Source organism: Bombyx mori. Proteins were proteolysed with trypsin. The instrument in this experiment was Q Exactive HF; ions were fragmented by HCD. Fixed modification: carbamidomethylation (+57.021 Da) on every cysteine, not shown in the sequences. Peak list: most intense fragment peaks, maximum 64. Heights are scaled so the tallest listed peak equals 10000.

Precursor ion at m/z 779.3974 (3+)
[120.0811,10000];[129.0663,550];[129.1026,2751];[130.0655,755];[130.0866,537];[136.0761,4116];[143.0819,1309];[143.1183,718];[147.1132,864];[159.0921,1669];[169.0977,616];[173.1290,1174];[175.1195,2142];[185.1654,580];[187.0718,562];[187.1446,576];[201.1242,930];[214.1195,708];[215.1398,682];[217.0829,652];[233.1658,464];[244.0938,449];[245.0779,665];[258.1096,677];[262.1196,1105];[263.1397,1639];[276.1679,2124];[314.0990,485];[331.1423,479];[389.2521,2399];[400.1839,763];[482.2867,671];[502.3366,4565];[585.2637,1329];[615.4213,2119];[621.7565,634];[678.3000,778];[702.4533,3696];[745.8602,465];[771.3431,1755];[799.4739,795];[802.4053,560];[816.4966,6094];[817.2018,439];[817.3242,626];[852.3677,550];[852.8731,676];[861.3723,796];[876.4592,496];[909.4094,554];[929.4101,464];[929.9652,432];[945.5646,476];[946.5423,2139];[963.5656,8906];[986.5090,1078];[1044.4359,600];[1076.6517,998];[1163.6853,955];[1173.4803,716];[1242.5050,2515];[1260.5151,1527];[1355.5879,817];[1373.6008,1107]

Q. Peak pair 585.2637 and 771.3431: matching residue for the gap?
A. The gap comes to 186.0794. The residue that fits is tryptophan (W), residue mass 186.0793.

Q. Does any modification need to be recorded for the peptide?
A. No, nothing to report.

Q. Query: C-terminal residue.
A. R, arginine.

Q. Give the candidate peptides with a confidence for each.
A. {"AAAGEGQWGTDESIFNSILITR": "99%"}

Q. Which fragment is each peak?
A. imm F = 120.08; y8 = 963.57; y7 = 816.50; y4 = 502.34; y6 = 702.45; b13-H2O = 1242.51; y3 = 389.25; y1 = 175.12; y8-NH3 = 946.54; y2 = 276.17; y5 = 615.42; b8 = 771.34; imm W = 159.09; b13 = 1260.52; b7 = 585.26; b2 = 143.08; int(SI-CO) = 173.13; b14 = 1373.60; int(FN) = 262.12; y9 = 1076.65; y10 = 1163.69; int(SI) = 201.12; b14-H2O = 1355.59; y7-NH3 = 799.47; b5 = 400.18; b12 = 1173.48; b3 = 214.12; int(IT) = 215.14; int(AGE) = 258.11; y8++ = 482.29; int(DE) = 245.08; int(TD) = 217.08; b11 = 1044.44; int(IT-CO) = 187.14; int(GE) = 187.07; int(AG) = 129.07; y15++ = 876.46; b10 = 929.41; int(GEG) = 244.09

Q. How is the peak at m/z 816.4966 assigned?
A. The peak at m/z 816.4966 is the ion y7, which here means the last 7 residues (NSILITR), charge 1+.

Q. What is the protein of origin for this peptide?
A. Annexin (692381, Q9NL61), residues 186 to 207; number of other genes with the same peptide: 1.

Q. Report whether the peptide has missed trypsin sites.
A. No, none.

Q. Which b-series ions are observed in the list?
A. b2, b3, b5, b7, b8, b10, b11, b12, b13 and b14.